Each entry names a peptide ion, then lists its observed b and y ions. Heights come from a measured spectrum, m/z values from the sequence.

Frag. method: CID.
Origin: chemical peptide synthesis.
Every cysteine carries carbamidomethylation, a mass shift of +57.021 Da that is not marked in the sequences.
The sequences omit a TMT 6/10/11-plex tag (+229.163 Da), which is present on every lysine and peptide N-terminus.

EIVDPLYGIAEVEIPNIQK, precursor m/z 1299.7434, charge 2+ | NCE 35
"376.28","3" <y(1)>
"472.30","9" <b(2)>
"504.33","6" <y(2)>
"571.37","12" <b(3)>
"617.42","4" <y(3)>
"685.40","7" <y(10)^2+>
"686.39","100" <b(4)>
"731.46","2" <y(4)>
"783.45","2" <b(5)>
"828.51","90" <y(5)>
"896.53","11" <b(6)>
"941.60","18" <y(6)>
"1059.59","17" <b(7)>
"1070.64","20" <y(7)>
"1116.61","12" <b(8)>
"1169.71","15" <y(8)>
"1229.70","20" <b(9)>
"1300.73","1" <b(10)>
"1369.79","21" <y(10)>
"1429.78","17" <b(11)>
"1482.87","5" <y(11)>
"1528.85","18" <b(12)>
"1539.89","23" <y(12)>
"1657.89","23" <b(13)>
"1702.96","10" <y(13)>
"1770.97","43" <b(14)>
"1816.04","1" <y(14)>
"1913.09","67" <y(15)>

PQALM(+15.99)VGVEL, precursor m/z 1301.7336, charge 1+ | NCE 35
"455.28","5" <b(2)>
"526.32","10" <b(3)>
"639.40","23" <b(4)>
"786.44","17" <b(5)>
"885.51","22" <b(6)>
"942.53","11" <b(7)>
"1041.60","74" <b(8)>
"1170.64","100" <b(9)>

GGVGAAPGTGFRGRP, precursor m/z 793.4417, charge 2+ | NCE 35
"329.19","2" <y(3)>
"344.21","3" <b(2)>
"443.28","5" <b(3)>
"500.30","5" <b(4)>
"543.79","3" <y(11)^2+>
"571.34","12" <b(5)>
"572.30","3" <y(12)^2+>
"621.84","1" <y(13)^2+>
"629.35","4" <b(12)^2+>
"642.38","20" <b(6)>
"650.35","1" <y(14)^2+>
"657.86","3" <b(13)^2+>
"735.91","100" <b(14)^2+>
"897.50","1" <b(9)>
"944.51","4" <y(9)>
"954.52","1" <b(10)>
"1015.54","1" <y(10)>
"1101.59","2" <b(11)>
"1143.60","1" <y(12)>
"1257.69","3" <b(12)>
"1314.71","2" <b(13)>

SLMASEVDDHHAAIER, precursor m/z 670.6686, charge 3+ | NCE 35
"209.13","2" <y(3)^2+>
"280.16","3" <y(5)^2+>
"304.16","6" <y(2)>
"317.20","2" <b(1)>
"348.69","21" <y(6)^2+>
"417.25","83" <y(3)>
"430.29","6" <b(2)>
"474.74","25" <y(8)^2+>
"488.28","39" <y(4)>
"559.32","100" <y(5)>
"561.33","14" <b(3)>
"581.78","31" <y(10)^2+>
"632.36","18" <b(4)>
"646.30","5" <y(11)^2+>
"657.81","18" <b(10)^2+>
"689.82","4" <y(12)^2+>
"696.38","83" <y(6)>
"719.40","12" <b(5)>
"725.34","2" <y(13)^2+>
"726.34","39" <b(11)^2+>
"761.86","20" <b(12)^2+>
"790.86","5" <y(14)^2+>
"797.38","24" <b(13)^2+>
"833.44","13" <y(7)>
"847.40","5" <y(15)^2+>
"848.44","47" <b(6)>
"853.92","15" <b(14)^2+>
"918.44","42" <b(15)^2+>
"947.51","22" <b(7)>
"948.46","15" <y(8)>
"1062.53","33" <b(8)>
"1063.49","30" <y(9)>
"1162.56","3" <y(10)>
"1177.56","58" <b(9)>
"1314.62","10" <b(10)>

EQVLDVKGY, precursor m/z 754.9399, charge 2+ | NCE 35
"359.21","17" <b(1)>
"487.27","26" <b(2)>
"575.84","1" <y(8)^2+>
"586.34","25" <b(3)>
"596.36","25" <y(3)>
"635.89","69" <b(7)^2+>
"664.40","43" <b(8)^2+>
"695.43","100" <y(4)>
"699.42","21" <b(4)>
"810.46","21" <y(5)>
"814.45","98" <b(5)>
"913.52","14" <b(6)>
"923.54","25" <y(6)>
"1022.61","14" <y(7)>
"1150.67","13" <y(8)>

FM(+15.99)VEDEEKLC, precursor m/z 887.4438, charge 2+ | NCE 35
"377.24","22" <b(1)>
"454.24","2" <y(5)^2+>
"511.75","1" <y(6)^2+>
"524.27","11" <b(2)>
"576.28","4" <y(7)^2+>
"623.34","13" <b(3)>
"625.81","8" <y(8)^2+>
"649.39","41" <y(3)>
"699.33","7" <y(9)^2+>
"741.88","74" <b(8)^2+>
"752.39","24" <b(4)>
"778.43","36" <y(4)>
"798.42","100" <b(9)^2+>
"867.41","75" <b(5)>
"907.48","94" <y(5)>
"996.45","14" <b(6)>
"1022.50","24" <y(6)>
"1125.50","24" <b(7)>
"1151.55","18" <y(7)>
"1250.61","17" <y(8)>
"1397.65","11" <y(9)>
"1482.76","3" <b(8)>